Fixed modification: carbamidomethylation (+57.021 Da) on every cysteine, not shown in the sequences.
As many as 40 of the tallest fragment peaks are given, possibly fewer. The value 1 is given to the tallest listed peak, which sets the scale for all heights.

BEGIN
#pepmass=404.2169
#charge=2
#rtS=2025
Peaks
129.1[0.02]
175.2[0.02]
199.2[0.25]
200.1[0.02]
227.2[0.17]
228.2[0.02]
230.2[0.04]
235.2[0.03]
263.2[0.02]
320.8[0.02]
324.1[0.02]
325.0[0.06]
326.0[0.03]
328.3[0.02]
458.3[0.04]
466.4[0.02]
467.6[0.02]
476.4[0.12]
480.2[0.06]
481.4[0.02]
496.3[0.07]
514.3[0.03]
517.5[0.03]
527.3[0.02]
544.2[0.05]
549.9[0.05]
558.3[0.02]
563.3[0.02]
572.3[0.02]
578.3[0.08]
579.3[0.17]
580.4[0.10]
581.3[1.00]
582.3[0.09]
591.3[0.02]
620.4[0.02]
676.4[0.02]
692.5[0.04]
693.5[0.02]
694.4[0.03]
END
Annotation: 581.3 y5, 199.2 a2, 227.2 b2, 582.3 y5 M+1, 496.3 b5-H2O, 480.2 y4, 514.3 b5, 694.4 y6, 129.1 y1-H2O, 563.3 y5-H2O
Peptide: LITADM(+15.99)K
How sure: 0.98
Lower-ranked matches: none close
Share of listed intensity explained: 60%
Bond coverage: 4 of 6
Protein: BMP family ABC transporter substrate-binding protein (B9G79_16100, A0A1Z3NBX7)
Organism: Bdellovibrio bacteriovorus

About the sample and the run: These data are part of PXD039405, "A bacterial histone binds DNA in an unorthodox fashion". Conditions of this sample: organism: Bdellovibrio bacteriovorus; material: cells; extract: sucrose gradient top fraction (soluble cytosolic proteins); method: LTQ Orbitrap Velos, CID, 120 min stepped gradient. Enzymatic digestion was performed using trypsin. Peptides were fragmented with CID. Expect fragment mass errors of up to 0.5 m/z.